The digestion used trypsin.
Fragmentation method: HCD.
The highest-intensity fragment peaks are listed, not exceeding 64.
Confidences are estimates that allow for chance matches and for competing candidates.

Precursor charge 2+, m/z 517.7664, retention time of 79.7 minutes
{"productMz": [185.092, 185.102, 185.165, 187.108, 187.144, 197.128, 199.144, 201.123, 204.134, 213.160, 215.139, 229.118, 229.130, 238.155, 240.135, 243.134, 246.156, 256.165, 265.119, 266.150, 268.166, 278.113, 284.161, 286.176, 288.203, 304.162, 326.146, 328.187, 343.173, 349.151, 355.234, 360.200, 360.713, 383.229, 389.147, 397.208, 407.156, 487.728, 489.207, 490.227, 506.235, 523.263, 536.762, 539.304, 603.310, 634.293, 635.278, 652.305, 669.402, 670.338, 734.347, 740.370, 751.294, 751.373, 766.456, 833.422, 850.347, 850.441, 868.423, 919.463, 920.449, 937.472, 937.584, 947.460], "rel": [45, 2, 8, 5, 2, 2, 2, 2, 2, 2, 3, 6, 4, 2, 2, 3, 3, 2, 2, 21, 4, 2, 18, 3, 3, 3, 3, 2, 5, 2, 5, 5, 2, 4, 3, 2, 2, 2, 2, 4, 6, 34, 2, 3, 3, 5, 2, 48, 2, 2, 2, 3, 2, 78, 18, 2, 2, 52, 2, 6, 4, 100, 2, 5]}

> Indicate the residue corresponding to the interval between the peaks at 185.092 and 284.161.
Observed 99.069, residue mass 99.068, matched to valine (V).

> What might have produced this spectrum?
PSVVEYNAR
Estimated confidence: very high

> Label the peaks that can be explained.
185.092: b2 | 187.108: internal-SV | 199.144: internal-VV | 201.123: internal-VE-CO | 229.118: internal-VE | 229.130: y2-NH3 | 246.156: y2 | 256.165: a3 | 266.150: b3-H2O | 268.166: internal-SVV-H2O | 278.113: internal-YN | 284.161: b3 | 286.176: internal-SVV | 328.187: internal-VVE | 343.173: y3-NH3 | 349.151: internal-YNA | 355.234: a4 | 360.200: y3 | 383.229: b4 | 389.147: internal-EYN-H2O | 407.156: internal-EYN | 506.235: y4-NH3 | 523.263: y4 | 634.293: y5-H2O | 635.278: y5-NH3 | 652.305: y5 | 734.347: y6-NH3 | 751.373: y6 | 833.422: y7-NH3 | 850.441: y7 | 919.463: y8-H2O | 920.449: y8-NH3 | 937.472: y8

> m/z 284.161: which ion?
At m/z 284.161: b3, corresponding to the first 3 residues (PSV), charge 1+.

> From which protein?
Phosphoribosylamine--glycine ligase (purD, Q8KBV8), residues 283 to 291.

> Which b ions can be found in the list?
b2, b3 and b4.

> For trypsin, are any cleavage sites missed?
No missed sites.